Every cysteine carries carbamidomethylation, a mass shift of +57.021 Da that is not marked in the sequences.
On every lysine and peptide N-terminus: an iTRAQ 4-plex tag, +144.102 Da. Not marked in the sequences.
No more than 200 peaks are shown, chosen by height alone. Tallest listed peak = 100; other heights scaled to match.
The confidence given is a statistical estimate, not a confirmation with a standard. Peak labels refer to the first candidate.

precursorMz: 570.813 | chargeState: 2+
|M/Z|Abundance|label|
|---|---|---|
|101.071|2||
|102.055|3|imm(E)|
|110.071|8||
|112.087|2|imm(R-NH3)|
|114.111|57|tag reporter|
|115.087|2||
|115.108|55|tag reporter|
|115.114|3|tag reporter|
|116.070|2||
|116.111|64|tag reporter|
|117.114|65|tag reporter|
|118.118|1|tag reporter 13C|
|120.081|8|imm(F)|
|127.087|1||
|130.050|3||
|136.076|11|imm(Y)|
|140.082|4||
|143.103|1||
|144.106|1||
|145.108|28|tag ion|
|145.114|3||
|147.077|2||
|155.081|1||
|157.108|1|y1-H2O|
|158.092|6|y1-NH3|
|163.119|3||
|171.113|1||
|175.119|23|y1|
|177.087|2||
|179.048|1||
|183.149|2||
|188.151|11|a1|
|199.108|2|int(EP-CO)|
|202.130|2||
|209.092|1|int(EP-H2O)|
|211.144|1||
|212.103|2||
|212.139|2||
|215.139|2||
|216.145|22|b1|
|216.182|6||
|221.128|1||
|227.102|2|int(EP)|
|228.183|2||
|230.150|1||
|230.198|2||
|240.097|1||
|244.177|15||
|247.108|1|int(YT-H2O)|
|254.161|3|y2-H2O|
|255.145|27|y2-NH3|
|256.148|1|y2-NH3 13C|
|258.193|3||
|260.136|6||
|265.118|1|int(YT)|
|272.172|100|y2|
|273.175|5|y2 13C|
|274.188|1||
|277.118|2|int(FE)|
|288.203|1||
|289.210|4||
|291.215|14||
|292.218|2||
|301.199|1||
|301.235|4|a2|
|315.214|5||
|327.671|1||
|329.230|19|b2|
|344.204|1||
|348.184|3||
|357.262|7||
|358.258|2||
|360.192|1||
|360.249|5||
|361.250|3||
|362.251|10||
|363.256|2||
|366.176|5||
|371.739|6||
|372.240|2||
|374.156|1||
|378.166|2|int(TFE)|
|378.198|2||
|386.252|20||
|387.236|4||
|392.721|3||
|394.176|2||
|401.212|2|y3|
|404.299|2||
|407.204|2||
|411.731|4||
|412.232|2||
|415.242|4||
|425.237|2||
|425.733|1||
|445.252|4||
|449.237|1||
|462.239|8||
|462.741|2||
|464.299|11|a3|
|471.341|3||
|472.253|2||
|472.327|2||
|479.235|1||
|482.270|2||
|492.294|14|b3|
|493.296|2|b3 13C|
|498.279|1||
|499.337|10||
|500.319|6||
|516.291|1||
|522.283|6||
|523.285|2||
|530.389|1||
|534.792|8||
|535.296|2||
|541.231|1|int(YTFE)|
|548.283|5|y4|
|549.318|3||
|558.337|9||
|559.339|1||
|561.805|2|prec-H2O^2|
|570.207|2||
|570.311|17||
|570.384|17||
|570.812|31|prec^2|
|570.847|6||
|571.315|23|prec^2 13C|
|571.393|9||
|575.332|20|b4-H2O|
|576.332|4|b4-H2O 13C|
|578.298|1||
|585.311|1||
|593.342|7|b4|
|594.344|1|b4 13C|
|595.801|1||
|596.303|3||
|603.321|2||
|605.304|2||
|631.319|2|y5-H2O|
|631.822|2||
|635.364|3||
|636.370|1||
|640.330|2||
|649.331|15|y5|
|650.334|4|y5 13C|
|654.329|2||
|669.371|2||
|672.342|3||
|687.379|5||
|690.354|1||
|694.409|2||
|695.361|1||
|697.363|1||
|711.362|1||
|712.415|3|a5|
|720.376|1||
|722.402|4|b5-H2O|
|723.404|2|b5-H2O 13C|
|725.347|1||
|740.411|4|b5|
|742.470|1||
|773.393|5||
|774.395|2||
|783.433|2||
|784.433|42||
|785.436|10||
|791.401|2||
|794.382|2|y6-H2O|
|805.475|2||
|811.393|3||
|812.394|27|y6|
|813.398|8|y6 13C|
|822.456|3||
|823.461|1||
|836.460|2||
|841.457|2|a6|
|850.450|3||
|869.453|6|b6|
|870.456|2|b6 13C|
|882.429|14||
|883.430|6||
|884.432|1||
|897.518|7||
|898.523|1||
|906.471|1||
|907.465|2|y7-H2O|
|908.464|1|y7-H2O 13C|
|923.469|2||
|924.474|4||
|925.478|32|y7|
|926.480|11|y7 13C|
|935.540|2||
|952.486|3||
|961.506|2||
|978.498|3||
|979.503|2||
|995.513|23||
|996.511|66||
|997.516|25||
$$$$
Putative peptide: ALYTFEPR
Estimated confidence: confident
Molecular formula: C51[13C]3H81N12[15N]O14
Monoisotopic mass: 1139.6097 Da
Share of listed intensity explained: 56%
Bond coverage: 7 of 7
Source protein: Osteoclast-stimulating factor 1 (Ostf1, Q62422)
Order not fixed by the main ion series: none

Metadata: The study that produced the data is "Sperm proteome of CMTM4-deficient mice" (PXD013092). The specimen is from Mus musculus. Sample details: material: sperm; itraq mix: Cmtm4 knockout and wild type. Protein cleavage by trypsin. The mass spectrometer used for acquisition was Q Exactive.